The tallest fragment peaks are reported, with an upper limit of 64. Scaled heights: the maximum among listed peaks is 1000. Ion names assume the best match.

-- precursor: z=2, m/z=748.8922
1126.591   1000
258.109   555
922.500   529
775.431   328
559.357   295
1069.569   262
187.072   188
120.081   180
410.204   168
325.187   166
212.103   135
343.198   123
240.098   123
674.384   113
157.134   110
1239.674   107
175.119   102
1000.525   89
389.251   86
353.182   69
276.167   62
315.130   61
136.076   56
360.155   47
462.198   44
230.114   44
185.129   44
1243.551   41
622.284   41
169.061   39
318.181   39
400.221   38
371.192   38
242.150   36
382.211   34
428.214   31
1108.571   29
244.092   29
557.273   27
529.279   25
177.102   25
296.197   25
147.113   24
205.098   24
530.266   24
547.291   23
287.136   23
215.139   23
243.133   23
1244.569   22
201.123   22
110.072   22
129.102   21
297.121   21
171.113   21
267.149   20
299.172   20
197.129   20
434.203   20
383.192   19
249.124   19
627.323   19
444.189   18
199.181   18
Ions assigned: {"175.119": "y1", "276.167": "y2", "389.251": "y3", "559.357": "y5", "674.384": "y6", "775.431": "y7", "922.500": "y8", "1069.569": "y9", "1126.591": "y10", "1239.674": "y11", "187.072": "b2", "258.109": "b3", "371.192": "b4", "428.214": "b5", "169.061": "b2-18", "240.098": "b3-18", "353.182": "b4-18", "410.204": "b5-18", "557.273": "b6-18", "230.114": "a3", "343.198": "a4", "400.221": "a5", "157.134": "internal AI-28", "171.113": "internal IG", "177.102": "internal GF-28", "185.129": "internal AI", "197.129": "internal LT-18", "205.098": "internal GF", "215.139": "internal LT", "242.150": "internal GAI", "249.124": "internal FT", "299.172": "internal GAIG", "318.181": "internal IGF", "120.081": "imm. F"}
Candidates:
1) EGAIGFFTDGILTR: 99%
Modified residues: none
Elemental formula: C68H105N17O21
Monoisotopic mass: 1495.7671 Da
Precursor mass error: +1.8 ppm
Cleavages seen: 11 of 13
Source protein: Inosine/xanthosine triphosphatase (plu0558, Q7N901)
Protein positions: 137-150
Precursor neutral mass: 1495.770 Da
Residues whose order the peaks leave open: E1-G2, G10-I11

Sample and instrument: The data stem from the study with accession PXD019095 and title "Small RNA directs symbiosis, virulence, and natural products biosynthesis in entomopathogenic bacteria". Sample origin: Photorhabdus laumondii. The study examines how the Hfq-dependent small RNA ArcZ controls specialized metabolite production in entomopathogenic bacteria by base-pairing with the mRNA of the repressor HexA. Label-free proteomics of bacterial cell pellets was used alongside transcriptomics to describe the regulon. The sample was digested using trypsin. The instrument used was Q Exactive.